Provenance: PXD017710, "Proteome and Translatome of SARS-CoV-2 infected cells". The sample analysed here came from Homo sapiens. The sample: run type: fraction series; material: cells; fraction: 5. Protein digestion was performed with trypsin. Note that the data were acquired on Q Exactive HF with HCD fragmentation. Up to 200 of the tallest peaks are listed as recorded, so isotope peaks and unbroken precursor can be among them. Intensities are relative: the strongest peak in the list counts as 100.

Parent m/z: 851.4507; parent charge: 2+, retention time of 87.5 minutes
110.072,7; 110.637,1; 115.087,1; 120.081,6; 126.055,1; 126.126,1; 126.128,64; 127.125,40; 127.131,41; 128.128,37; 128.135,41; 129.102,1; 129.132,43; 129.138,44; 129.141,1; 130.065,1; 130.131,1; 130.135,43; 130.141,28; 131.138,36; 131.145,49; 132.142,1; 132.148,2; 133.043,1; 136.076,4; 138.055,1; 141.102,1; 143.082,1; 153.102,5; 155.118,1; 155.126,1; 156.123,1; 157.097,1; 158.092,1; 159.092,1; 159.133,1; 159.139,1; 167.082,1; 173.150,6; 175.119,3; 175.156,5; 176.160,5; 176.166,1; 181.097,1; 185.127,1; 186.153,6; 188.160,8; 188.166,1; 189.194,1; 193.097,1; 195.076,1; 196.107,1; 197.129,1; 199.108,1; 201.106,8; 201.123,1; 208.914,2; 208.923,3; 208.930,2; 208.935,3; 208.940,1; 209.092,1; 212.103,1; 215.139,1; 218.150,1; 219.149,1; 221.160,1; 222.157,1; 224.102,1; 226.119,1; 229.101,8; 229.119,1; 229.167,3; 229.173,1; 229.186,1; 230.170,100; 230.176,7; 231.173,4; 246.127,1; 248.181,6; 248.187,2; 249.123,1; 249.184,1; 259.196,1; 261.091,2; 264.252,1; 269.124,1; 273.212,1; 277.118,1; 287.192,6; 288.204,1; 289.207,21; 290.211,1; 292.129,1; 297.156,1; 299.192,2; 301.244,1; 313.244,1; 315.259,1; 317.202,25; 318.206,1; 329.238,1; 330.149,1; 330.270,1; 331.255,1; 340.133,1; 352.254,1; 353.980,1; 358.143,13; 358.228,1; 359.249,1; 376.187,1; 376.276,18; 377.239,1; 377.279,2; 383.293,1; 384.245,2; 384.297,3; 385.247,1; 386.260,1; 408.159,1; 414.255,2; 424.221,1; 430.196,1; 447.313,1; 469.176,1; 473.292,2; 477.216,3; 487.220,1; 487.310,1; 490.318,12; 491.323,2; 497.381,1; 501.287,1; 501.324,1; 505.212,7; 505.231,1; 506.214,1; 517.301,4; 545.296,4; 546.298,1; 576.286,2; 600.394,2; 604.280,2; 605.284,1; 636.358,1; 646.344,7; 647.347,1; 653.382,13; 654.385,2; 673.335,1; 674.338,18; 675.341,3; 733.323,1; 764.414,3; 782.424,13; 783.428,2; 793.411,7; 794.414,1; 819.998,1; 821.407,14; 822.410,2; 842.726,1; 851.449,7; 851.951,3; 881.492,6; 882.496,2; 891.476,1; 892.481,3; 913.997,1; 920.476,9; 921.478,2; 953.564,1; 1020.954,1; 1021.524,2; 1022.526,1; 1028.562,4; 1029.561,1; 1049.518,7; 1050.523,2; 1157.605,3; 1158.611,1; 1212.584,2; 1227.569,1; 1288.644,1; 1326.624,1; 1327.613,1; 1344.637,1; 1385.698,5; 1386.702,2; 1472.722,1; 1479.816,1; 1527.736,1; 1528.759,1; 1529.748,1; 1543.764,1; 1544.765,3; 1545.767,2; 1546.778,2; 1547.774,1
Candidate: (tmt)-SPMEFVEYNK(tmt)
Estimated confidence: 99%
Modified residues: a TMT 6/10/11-plex tag on the N-terminus and a TMT 6/10/11-plex tag on K10
Elemental formula: C72[13C]8H122N14[15N]2O22S
Calculated mass: 1700.8849 Da
Precursor mass error: +1.1 ppm
Explained intensity: 83%
Bonds covered: 9 of 9
Taxon: Homo sapiens
Order taken from the database: none
Interpreted peaks:
F immonium 120.081
reporter ion 126.126
reporter ion 126.128
reporter ion 127.125
reporter ion 127.131
reporter ion 128.128
reporter ion 128.135
reporter ion 129.132
reporter ion 129.138
reporter ion 129.141
reporter ion 130.131
reporter ion 130.135
reporter ion 130.141
reporter ion 131.138
reporter ion 131.145
reporter ion iso1 132.142
reporter ion iso1 132.148
Y immonium 136.076
internal PM-CO 201.106
internal VE-CO 201.123
internal PM 229.101
internal VE 229.119
whole tag 230.170
whole tag iso1 231.173
internal EF-CO 249.123
internal ME 261.091
internal EF 277.118
a_1 289.207
a_1 iso1 290.211
b_1 317.202
b_1 iso1 318.206
internal PME-H2O 340.133
internal PME 358.143
y_1-NH3 359.249
internal EFV 376.187
y_1 376.276
y_1 iso1 377.279
a_2 386.260
internal MEF 408.159
b_2 414.255
y_2-NH3 473.292
y_2 490.318
y_2 iso1 491.323
internal PMEF 505.212
internal EFVE 505.231
internal PMEF iso1 506.214
a_3 517.301
b_3 545.296
b_3 iso1 546.298
internal PMEFV 604.280
internal PMEFV iso1 605.284
y_3-NH3 636.358
a_4 646.344
a_4 iso1 647.347
y_3 653.382
y_3 iso1 654.385
b_4 674.338
b_4 iso1 675.341
internal PMEFVE 733.323
y_4-H2O 764.414
y_4 782.424
y_4 iso1 783.428
a_5 793.411
a_5 iso1 794.414
b_5 821.407
b_5 iso1 822.410
parent^2 851.449
parent^2 iso1 851.951
y_5 881.492
y_5 iso1 882.496
a_6 892.481
b_6 920.476
b_6 iso1 921.478
a_7 1021.524
a_7 iso1 1022.526
y_6 1028.562
y_6 iso1 1029.561
b_7 1049.518
b_7 iso1 1050.523
y_7 1157.605
y_7 iso1 1158.611
b_8 1212.584
y_8 1288.644
b_9 1326.624
y_9 1385.698
y_9 iso1 1386.702